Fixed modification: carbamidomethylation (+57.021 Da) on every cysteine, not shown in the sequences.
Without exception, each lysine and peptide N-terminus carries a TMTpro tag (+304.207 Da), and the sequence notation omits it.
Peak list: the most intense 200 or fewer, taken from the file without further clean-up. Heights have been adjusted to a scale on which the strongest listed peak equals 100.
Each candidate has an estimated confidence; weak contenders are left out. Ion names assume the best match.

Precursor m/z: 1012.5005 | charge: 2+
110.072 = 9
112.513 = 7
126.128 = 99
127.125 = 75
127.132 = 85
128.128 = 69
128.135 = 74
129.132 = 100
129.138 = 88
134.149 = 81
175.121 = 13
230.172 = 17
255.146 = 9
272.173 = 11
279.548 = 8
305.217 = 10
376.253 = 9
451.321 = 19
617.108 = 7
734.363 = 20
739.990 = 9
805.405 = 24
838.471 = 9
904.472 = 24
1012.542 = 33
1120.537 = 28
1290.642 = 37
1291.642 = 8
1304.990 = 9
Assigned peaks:
y1 +R	175.121
y2 +P	272.173
y9	1120.537
y11 +AV	1290.642
b1 +A	376.253
b4 +NED	734.363
b5 +A	805.405
b6 +V	904.472
y2-NH3	255.146
cleaved tag	305.217
tag reporter	126.128
tag reporter	127.125
tag reporter	127.132
tag reporter	128.128
tag reporter	128.135
tag reporter	129.132
tag reporter	129.138
tag reporter	134.149
y11 iso1	1291.642
First choice: ANEDAVPLCMAEFPR (0.90)
Mods: only the fixed ones
Precursor mass error: +1.8 ppm
Matched intensity: 87%
Bond coverage: 6 of 14
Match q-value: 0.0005
Taxon: Mus musculus
Precursor neutral mass: 2022.986 Da
Order taken from the database: N2-D4, P7-F13

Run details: This sample is of Mus musculus origin. Sample details: material: medial prefrontal cortex. The enzyme used for digestion was trypsin. These spectra were measured on Orbitrap Fusion Lumos.